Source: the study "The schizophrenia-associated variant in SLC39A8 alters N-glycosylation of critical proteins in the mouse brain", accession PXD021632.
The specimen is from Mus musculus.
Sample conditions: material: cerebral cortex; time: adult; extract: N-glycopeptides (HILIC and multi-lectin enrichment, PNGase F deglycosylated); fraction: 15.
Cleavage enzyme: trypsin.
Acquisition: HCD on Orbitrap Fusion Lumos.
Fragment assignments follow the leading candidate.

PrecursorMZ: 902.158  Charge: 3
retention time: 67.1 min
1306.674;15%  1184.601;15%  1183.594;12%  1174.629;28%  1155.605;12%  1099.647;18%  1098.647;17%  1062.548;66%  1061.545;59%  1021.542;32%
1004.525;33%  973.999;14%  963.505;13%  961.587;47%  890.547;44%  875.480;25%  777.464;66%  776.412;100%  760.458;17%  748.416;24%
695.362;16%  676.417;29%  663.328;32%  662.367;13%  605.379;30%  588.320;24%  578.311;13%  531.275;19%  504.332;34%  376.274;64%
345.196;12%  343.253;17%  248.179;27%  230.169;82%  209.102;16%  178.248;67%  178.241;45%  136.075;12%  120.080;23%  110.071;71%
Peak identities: 376.274 = y1 +K[TMT6plex], 504.332 = y2 +Q, 605.379 = y3 +T, 676.417 = y4 +A, 777.464 = y5 +T, 890.547 = y6 +I, 961.587 = y7 +A, 1098.647 = y8 +H, 345.196 = b1 +[TMT6plex]-D, 663.328 = b4 +NFG, 776.412 = b5 +I, 875.480 = b6 +V, 1004.525 = b7 +E, 1061.545 = b8 +G, 1174.629 = b9 +L, 578.311 = a3, 748.416 = a5, 209.102 = int(HA), 110.071 = immonium H, 120.080 = immonium F, 230.169 = whole tag, 1062.548 = b8 iso1, 1099.647 = y8 iso1
Peptide: [TMT6plex]-DNFGIVEGLMTTVHAITATQK[TMT6plex], probability 99%
Calculated mass: 2703.4671 Da; Intensity explained: 72%; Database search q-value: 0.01; Cleavage: one end was not made by the enzyme; Order not fixed by the main ion series: N2-G4, M10-V13